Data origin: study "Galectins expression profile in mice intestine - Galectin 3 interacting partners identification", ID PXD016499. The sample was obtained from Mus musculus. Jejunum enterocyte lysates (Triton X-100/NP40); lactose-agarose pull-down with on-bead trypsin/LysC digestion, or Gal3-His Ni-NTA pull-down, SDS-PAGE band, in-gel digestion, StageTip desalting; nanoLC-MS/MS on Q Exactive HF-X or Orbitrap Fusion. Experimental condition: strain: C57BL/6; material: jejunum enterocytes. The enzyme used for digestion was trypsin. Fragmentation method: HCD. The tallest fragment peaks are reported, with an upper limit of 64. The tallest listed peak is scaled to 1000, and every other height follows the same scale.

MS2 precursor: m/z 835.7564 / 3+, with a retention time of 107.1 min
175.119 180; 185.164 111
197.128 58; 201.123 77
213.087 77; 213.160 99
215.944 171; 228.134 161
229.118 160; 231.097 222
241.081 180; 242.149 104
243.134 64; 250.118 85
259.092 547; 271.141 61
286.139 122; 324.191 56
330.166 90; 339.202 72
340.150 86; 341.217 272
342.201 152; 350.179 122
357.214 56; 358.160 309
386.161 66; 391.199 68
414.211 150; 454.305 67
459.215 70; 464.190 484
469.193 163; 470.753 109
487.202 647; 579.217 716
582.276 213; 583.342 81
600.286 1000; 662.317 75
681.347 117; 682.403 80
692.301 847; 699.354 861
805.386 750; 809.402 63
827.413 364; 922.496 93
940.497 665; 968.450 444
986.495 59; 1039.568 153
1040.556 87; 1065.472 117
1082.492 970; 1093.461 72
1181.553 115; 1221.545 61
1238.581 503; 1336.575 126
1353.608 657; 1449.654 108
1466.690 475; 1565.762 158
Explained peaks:
y1+: 175.119
y3+: 464.190
y4+: 579.217
y5+: 692.301
y6+: 805.386
y7+: 968.450
y8+: 1082.492
y9+: 1181.553
y10+: 1238.581
y11+: 1353.608
y12+: 1466.690
y13+: 1565.762
b2+: 259.092
b3+: 358.160
b4+: 487.202
b5+: 600.286
b6+: 699.354
b7+: 827.413
b8+: 940.497
b9+: 1039.568
y8-NH3+: 1065.472
y10-NH3+: 1221.545
y11-NH3+: 1336.575
y12-NH3+: 1449.654
b2-H2O+: 241.081
b3-H2O+: 340.150
b4-H2O+: 469.193
b5-H2O+: 582.276
b6-H2O+: 681.347
b7-H2O+: 809.402
a2+: 231.097
a3+: 330.166
internal-LV-CO: 185.164
internal-EV-CO: 201.123
internal-LV: 213.160
internal-VQ: 228.134
internal-EV: 229.118
internal-QL: 242.149
internal-EL: 243.134
internal-GVN: 271.141
internal-IDG: 286.139
internal-VEL-H2O: 324.191
internal-LVQ: 341.217
internal-VEL: 342.201
internal-NYL: 391.199
internal-LVQL: 454.305
Best candidate: (+42.01)-SEVELVQLVIDGVNYLIDC(+57.02)ER - possible
Observed mass: 2504.247 Da